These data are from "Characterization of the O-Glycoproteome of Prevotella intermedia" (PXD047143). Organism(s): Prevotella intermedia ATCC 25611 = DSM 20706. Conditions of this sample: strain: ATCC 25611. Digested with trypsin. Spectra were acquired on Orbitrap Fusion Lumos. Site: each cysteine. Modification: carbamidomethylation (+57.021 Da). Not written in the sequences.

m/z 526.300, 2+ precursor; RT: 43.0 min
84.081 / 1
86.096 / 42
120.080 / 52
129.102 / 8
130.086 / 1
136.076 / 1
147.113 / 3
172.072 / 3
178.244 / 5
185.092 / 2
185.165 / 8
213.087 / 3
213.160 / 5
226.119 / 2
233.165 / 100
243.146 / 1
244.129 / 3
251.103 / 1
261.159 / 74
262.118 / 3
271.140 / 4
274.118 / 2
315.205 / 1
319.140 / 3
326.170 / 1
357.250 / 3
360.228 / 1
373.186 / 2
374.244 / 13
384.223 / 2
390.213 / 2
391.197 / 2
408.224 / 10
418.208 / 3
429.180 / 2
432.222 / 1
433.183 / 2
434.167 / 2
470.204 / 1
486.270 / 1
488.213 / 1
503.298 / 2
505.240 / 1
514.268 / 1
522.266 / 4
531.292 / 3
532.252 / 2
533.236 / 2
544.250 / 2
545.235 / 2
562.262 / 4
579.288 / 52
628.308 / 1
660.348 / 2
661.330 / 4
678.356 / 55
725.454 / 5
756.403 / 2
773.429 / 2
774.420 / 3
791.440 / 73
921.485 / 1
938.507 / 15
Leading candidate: LFLVGNFNK [99%]
Modified residues: none
Formula: C51H78N12O12
Intensity explained: 91%
Backbone bonds with an ion: 8 of 8
Measured neutral mass: 1050.585 Da
Order taken from the database: none
Matched peaks:
84.081 / 1 "Imm-K-NH3"
86.096 / 42 "Imm-L/I"
120.080 / 52 "Imm-F"
129.102 / 8 "y(1)-H2O"
130.086 / 1 "y(1)-NH3"
136.076 / 1 "n/a"
147.113 / 3 "y(1)"
172.072 / 3 "int GN"
178.244 / 5 "n/a"
185.092 / 2 "n/a"
185.165 / 8 "int LV-CO"
213.087 / 3 "n/a"
213.160 / 5 "int LV"
226.119 / 2 "n/a"
233.165 / 100 "a(2)"
243.146 / 1 "b(2)-H2O"
244.129 / 3 "y(2)-NH3"
251.103 / 1 "n/a"
261.159 / 74 "b(2)"
262.118 / 3 "int NF"
271.140 / 4 "int VGN"
274.118 / 2 "n/a"
315.205 / 1 "n/a"
319.140 / 3 "int GNF"
326.170 / 1 "n/a"
357.250 / 3 "n/a"
360.228 / 1 "int FLV"
373.186 / 2 "n/a"
374.244 / 13 "b(3)"
384.223 / 2 "int LVGN"
390.213 / 2 "y(3)-H2O"
391.197 / 2 "y(3)-NH3"
408.224 / 10 "y(3)"
418.208 / 3 "int VGNF"
429.180 / 2 "n/a"
432.222 / 1 "n/a"
433.183 / 2 "int GNFN"
434.167 / 2 "n/a"
470.204 / 1 "n/a"
486.270 / 1 "n/a"
488.213 / 1 "n/a"
503.298 / 2 "n/a"
505.240 / 1 "y(4)-NH3"
514.268 / 1 "n/a"
522.266 / 4 "y(4)"
531.292 / 3 "n/a"
532.252 / 2 "n/a"
533.236 / 2 "n/a"
544.250 / 2 "n/a"
545.235 / 2 "n/a"
562.262 / 4 "y(5)-NH3"
579.288 / 52 "y(5)"
628.308 / 1 "n/a"
660.348 / 2 "n/a"
661.330 / 4 "y(6)-NH3"
678.356 / 55 "y(6)"
725.454 / 5 "n/a"
756.403 / 2 "n/a"
773.429 / 2 "b(7)-H2O"
774.420 / 3 "b(7)-NH3"
791.440 / 73 "b(7)"
921.485 / 1 "y(8)-NH3"
938.507 / 15 "y(8)"